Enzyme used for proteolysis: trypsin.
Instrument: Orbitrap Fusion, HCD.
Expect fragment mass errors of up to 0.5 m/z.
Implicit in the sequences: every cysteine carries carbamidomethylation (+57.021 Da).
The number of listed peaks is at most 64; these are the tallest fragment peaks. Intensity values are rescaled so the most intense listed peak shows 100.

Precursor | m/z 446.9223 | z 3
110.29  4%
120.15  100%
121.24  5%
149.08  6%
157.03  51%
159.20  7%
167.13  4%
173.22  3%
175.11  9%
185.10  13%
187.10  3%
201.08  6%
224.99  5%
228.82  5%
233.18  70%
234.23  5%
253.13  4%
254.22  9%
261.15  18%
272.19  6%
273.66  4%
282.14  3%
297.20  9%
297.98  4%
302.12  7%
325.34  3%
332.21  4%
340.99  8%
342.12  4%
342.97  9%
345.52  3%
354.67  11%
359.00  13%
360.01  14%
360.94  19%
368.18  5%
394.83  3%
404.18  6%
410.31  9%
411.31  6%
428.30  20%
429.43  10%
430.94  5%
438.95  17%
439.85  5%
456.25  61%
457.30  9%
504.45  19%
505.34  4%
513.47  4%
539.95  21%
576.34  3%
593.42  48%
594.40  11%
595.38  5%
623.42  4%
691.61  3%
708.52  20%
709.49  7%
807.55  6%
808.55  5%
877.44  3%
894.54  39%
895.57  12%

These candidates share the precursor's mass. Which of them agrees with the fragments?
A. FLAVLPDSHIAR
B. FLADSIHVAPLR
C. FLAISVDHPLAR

FLAISVDHPLAR, option C. b and y ions matched to peaks: 7 for A, 7 for B and 15 for C.

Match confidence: 99%
Identified fragments:
  110.29 imm H
  120.15 imm F
  157.03 y1-H2O
  175.11 y1
  233.18 a2
  261.15 b2
  297.20 y5++
  332.21 b3
  354.67 y6++
  404.18 y7++
  438.95 y8-H2O++
  456.25 y4
  457.30 y4 13C
  504.45 y9++
  539.95 y10++
  576.34 y5-NH3
  593.42 y5
  594.40 y5 13C
  708.52 y6
  709.49 y6 13C
  807.55 y7
  894.54 y8
  895.57 y8 13C